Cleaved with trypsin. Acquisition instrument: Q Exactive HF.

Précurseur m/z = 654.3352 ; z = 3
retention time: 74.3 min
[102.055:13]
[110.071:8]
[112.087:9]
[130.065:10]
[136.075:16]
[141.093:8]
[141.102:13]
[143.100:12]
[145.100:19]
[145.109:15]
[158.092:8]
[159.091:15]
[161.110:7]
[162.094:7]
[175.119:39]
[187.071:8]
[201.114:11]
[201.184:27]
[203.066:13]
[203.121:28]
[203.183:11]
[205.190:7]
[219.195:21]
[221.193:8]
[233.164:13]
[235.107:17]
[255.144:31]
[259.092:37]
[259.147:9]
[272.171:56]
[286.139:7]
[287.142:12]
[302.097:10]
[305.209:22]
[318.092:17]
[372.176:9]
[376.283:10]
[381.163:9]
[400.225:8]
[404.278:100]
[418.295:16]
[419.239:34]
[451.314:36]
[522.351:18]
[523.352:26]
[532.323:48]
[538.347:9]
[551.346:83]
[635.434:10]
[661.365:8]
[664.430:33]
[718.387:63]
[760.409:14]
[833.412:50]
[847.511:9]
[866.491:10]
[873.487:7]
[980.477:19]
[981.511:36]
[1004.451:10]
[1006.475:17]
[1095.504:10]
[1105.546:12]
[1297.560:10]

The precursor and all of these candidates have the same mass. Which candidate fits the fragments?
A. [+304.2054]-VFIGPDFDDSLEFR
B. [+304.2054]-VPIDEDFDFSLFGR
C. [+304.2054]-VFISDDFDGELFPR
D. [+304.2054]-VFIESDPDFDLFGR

Selected: C, [+304.2054]-VFISDDFDGELFPR. The counts of b and y ions that match are 5 for A, 2 for B, 15 for C and 5 for D.

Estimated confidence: very high, 99%
Fragment assignments:
| m/z | ion |
|---|---|
| 175.119 | y1 |
| 272.171 | y2 |
| 419.239 | y3 |
| 532.323 | y4 |
| 661.365 | y5 |
| 718.387 | y6 |
| 833.412 | y7 |
| 980.477 | y8 |
| 1095.504 | y9 |
| 1297.560 | y11 |
| 404.278 | b1 |
| 551.346 | b2 |
| 664.430 | b3 |
| 866.491 | b5 |
| 981.511 | b6 |
| 158.092 | y1-NH3 |
| 255.144 | y2-NH3 |
| 376.283 | a1 |
| 523.352 | a2 |
| 187.071 | internal-GE |
| 203.066 | internal-SD |
| 302.097 | internal-DGE |
| 318.092 | internal-SDD |
| 102.055 | imm E |
| 112.087 | imm R-NH3 |
| 305.209 | whole tag |